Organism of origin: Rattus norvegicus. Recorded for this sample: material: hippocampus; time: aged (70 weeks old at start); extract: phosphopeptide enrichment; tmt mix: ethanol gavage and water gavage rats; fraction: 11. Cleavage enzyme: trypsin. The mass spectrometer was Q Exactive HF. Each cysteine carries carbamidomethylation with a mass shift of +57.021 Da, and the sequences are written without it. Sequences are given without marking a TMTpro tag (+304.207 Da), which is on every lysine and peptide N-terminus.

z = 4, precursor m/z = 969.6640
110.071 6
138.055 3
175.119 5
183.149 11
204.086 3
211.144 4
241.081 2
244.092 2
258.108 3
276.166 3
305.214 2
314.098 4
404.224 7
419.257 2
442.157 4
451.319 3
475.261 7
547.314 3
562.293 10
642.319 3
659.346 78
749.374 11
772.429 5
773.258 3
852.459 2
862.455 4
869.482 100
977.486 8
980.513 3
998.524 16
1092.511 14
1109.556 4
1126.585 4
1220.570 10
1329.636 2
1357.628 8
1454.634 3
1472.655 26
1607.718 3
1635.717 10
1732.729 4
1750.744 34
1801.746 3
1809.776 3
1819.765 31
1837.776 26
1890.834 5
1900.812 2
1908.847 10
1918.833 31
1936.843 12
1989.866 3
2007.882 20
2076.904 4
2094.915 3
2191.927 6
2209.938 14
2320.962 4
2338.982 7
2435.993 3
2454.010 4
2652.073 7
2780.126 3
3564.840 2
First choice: NQSDLDDQHDYDSVASDEDT(+79.97)DQEPLPSAGATR [0.65]; alternatively NQSDLDDQHDYDSVAS(+79.97)DEDTDQEPLPSAGATR [0.25]
Protein: ARF GTPase-activating protein GIT1 (Git1, Q9Z272)
Position in protein: 382-413
Neutral mass: 3874.627 Da
Matched peaks for the first candidate:
mz,ion
110.071,H immonium
175.119,y1
183.149,int(PL-28)
211.144,int(PL)
244.092,int(DQ)
258.108,int(QE)
276.166,y2
305.214,intact tag
404.224,y4
419.257,b1
475.261,y5
547.314,b2
562.293,y6
642.319,y7-17
659.346,y7
749.374,b4
772.429,y8
852.459,y9-17
862.455,b5
869.482,y9
977.486,b6
980.513,y10-18
998.524,y10
1092.511,b7
1109.556,y11-17
1126.585,y11
1220.570,b8
1329.636,a9
1357.628,b9
1454.634,b10-18
1472.655,b10
1607.718,a11
1635.717,b11
1732.729,b12-18
1750.744,b12
1809.776,a13
1819.765,b13-18
1837.776,b13
1908.847,a14
1918.833,b14-18
1936.843,b14
1989.866,b15-18
2007.882,b15
2076.904,b16-18
2094.915,b16
2191.927,b17-18
2209.938,b17
2320.962,b18-18
2338.982,b18
2435.993,b19-18
2454.010,b19
2652.073,b21-98
2780.126,b22-98